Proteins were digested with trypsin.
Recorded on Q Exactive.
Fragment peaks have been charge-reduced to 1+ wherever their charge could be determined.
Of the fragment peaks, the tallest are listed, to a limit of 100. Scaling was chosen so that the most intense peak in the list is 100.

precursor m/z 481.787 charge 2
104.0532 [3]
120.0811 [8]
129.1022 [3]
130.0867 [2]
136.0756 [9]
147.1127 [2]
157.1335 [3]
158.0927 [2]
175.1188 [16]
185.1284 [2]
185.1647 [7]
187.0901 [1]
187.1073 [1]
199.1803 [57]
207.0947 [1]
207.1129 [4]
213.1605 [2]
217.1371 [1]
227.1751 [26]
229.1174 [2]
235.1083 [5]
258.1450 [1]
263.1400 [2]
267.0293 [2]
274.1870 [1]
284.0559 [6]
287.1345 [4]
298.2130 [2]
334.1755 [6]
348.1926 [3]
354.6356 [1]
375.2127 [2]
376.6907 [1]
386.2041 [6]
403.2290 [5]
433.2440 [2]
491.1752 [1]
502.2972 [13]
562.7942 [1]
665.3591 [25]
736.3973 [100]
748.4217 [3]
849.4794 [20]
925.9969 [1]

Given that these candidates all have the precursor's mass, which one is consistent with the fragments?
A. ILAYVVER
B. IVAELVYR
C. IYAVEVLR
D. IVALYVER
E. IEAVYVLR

Choose A, ILAYVVER.

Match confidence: confident
Assigned peaks:
- 136.0756: Y immonium
- 157.1335: internal-LA-CO
- 158.0927: y1-NH3
- 175.1188: y1
- 185.1284: internal-LA
- 199.1803: a2
- 207.1129: internal-AY-CO
- 227.1751: b2
- 229.1174: internal-VE
- 235.1083: internal-AY
- 263.1400: internal-YV
- 287.1345: y2-NH3
- 298.2130: b3
- 334.1755: internal-AYV
- 348.1926: internal-LAY
- 386.2041: y3-NH3
- 403.2290: y3
- 433.2440: internal-AYVV
- 502.2972: y4
- 665.3591: y5
- 736.3973: y6
- 849.4794: y7